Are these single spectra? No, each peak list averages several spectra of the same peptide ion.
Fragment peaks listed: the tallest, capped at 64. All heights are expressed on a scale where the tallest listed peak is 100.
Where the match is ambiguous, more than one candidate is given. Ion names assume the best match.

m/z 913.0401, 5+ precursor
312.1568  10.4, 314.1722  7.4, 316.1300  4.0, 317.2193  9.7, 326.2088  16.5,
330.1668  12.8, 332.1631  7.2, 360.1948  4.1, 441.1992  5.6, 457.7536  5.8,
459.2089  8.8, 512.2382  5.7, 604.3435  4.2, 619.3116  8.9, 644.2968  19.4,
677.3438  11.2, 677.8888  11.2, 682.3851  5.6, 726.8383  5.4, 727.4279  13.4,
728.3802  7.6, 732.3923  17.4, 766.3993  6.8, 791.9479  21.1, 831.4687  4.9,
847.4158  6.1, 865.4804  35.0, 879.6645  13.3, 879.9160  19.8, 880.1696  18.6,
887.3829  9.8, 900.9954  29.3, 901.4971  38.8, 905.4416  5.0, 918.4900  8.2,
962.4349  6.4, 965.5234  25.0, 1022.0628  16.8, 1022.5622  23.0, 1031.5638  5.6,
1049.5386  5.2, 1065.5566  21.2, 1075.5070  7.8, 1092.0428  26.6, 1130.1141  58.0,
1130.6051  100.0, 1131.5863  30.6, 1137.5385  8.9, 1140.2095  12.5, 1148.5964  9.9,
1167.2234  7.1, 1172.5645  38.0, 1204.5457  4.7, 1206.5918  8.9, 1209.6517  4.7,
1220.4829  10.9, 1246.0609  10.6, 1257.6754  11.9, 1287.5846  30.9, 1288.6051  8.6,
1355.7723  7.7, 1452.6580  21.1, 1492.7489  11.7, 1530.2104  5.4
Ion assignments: 317.2193 y3; 677.3438 y7; 918.4900 y10; 1031.5638 y11; 1257.6754 y13; 1092.0428 y20(2+); 728.3802 y20(3+); 1148.5964 y21(2+); 1530.2104 y28(2+); 1140.2095 y31(3+); 1172.5645 y32(3+); 619.3116 b5; 732.3923 b6; 831.4687 b7; 330.1668 y7-H2O(2+); 360.1948 internal PYV
Peptide call: VQYDLIVTNPPYVDAEDMSDLPNEYRHEPELGLASGTDGLK, 90%
Mods: none
Elemental formula: C200H306N50O70S
Intensity explained: 20%
From protein: Ribosomal protein uL3 glutamine methyltransferase (prmB, P39199)
Position in protein: 199-239

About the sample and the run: The sample material stems from Escherichia coli. Note that fragmentation was by HCD.